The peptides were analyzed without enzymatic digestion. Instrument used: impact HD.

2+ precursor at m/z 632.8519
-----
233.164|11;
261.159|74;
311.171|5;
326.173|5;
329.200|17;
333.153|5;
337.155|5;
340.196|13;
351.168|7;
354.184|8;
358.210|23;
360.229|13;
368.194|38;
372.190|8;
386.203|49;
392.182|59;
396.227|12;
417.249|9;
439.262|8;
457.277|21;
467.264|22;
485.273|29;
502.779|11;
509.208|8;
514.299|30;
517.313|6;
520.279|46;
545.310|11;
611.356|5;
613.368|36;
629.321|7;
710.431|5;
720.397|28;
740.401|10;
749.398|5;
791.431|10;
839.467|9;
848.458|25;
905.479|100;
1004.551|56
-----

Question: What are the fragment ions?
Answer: y3 +PEF at 392.182; y4 +K at 520.279; y6 +SL at 720.397; y7 +A at 791.431; y7 2+ at 396.227; y8 +G at 848.458; y9 +G at 905.479; y10 +V at 1004.551; y10 2+ at 502.779; b2 +FL at 261.159; b3 +V at 360.229; b4 +G at 417.249; b6 +GA at 545.310; a2 at 233.164; a6 at 517.313

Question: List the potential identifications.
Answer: FLVGGASLKPEF
Posterior probability: 99%

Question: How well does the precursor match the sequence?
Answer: Error in ppm: +2.3 (calculated m/z 632.8504).

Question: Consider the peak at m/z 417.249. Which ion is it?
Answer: Ion: b4. m/z: 417.249. Corresponds to the first 4 residues (FLVG), charge 1+.

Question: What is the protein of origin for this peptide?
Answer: Triosephosphate isomerase (Cadr_000029358, A0A5N4C6L9), residues 267 to 278.

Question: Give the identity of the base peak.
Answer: m/z 905.479 is labelled y9, which refers to the last 9 residues (GGASLKPEF), charge 1+.